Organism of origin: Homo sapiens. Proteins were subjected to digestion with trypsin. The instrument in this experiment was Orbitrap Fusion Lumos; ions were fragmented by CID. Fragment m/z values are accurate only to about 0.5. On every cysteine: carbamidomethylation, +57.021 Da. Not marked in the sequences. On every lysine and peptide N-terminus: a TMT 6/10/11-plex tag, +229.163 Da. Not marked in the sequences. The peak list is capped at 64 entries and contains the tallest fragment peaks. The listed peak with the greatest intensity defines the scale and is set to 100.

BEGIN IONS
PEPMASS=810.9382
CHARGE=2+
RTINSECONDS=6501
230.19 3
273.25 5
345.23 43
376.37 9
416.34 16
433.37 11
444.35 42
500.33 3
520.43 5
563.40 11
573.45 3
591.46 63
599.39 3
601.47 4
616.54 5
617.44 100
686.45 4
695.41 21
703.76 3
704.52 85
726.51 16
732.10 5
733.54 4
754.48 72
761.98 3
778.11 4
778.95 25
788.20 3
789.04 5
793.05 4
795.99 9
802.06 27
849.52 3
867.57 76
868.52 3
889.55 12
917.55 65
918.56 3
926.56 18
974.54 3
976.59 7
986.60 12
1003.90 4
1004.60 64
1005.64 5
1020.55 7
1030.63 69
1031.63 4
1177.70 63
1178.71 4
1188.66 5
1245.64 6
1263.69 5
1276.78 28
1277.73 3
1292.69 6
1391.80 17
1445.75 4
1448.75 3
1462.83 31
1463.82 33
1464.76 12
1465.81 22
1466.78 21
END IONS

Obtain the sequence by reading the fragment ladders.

Precursor: m/z 810.9382; charge: 2+; neutral mass: 1619.862 Da.

y series, C-terminal end first, starting from the mass of water plus a proton (19.018):
y1 376.37: +357.35 = K(+229.16)
y2 433.37: +57.00 = G
y3 520.43: +87.06 = S
y4 617.44: +97.01 = P
y5 704.52: +87.08 = S
y6 867.57: +163.05 = Y
y7 1030.63: +163.06 = Y
y8 1177.70: +147.07 = F
y9 1276.78: +99.08 = V
Gap from the last y ion to MH+: 344.09 = D with the terminal +229.16

For the b series, read from the N-terminus and start from a proton (1.007):
b1 345.23: +344.22 = D with the terminal +229.16
b2 444.35: +99.12 = V
b3 591.46: +147.11 = F
b4 754.48: +163.02 = Y
b5 917.55: +163.07 = Y
b6 1004.60: +87.05 = S
b8 1188.66: +184.06 = maybe A + L/I, or P + S; order not shown
b9 1245.64: +56.98 = G
Interval from the last b ion to the full peptide (MH+ less H2O): 357.22 = K(+229.16)

The peptide comes out as DVFYYSPSGK, calculated mass 1619.860 Da.

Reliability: 99%
Assignments: b1+ = 345.23, y1+ = 376.37, a2+ or y2-NH3+ = 416.34, y2+ = 433.37, b2+ = 444.35, y3+ = 520.43, a3+ = 563.40, b3-H2O+ = 573.45, b3+ = 591.46, y4-H2O+ = 599.39, y4+ = 617.44, y5-H2O+ = 686.45, y5+ = 704.52, a4+ = 726.51, b4+ = 754.48, precursor-H2O++ = 802.06, y6-H2O+ = 849.52, y6+ = 867.57, y6+ isotope = 868.52, a5+ = 889.55, b5+ = 917.55, b5+ isotope = 918.56, a6+ = 976.59, b6-H2O+ = 986.60, b6+ = 1004.60, b6+ isotope = 1005.64, y7+ = 1030.63, y7+ isotope = 1031.63, y8+ = 1177.70, y8+ isotope = 1178.71, b8+ = 1188.66, b9+ = 1245.64, y9+ = 1276.78, y9+ isotope = 1277.73